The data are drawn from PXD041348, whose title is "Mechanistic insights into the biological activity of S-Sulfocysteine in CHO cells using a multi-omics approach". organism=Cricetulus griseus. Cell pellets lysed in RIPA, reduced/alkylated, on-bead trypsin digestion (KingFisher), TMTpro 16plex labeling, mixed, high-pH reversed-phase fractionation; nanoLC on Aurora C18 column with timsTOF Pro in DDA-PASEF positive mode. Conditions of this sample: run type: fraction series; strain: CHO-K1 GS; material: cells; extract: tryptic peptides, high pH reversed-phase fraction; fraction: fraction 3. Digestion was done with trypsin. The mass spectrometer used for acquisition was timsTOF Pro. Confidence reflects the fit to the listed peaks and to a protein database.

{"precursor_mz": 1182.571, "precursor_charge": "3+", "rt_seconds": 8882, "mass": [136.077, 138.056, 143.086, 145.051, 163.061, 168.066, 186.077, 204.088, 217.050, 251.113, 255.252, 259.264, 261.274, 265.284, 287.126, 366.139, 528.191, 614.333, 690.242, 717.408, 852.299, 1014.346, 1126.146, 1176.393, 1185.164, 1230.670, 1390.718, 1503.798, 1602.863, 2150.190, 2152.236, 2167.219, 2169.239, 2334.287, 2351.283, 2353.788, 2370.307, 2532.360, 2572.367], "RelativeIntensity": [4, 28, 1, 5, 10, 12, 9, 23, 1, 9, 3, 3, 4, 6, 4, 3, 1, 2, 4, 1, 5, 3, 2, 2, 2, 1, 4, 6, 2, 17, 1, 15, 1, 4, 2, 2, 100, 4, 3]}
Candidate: (tmtpro)-YDLPASIYYIVN(HexNAc2Hex6)K(tmtpro)
Confidence in the match: 90%
Modified residues: a TMTpro tag on the N-terminus, an N-glycan of composition HexNAc2Hex6 on N12 and a TMTpro tag on K13; Molecular formula: C143[13C]14H247N19[15N]4O67; Matched intensity: 67%; Observed mass: 3544.691 Da; Order taken from the database: Y1-Y9, N12-K13
Assignments: imm Y = 136.077, HexNAc fragment = 138.056, HexNAc-2H2O = 168.066, HexNAc-H2O = 186.077, HexNAc = 204.088, HexHexNAc = 366.139, Hex2HexNAc = 528.191, b9 = 1390.718, b10 = 1503.798, b11 = 1602.863, Y0 = 2167.219, Y1 = 2370.307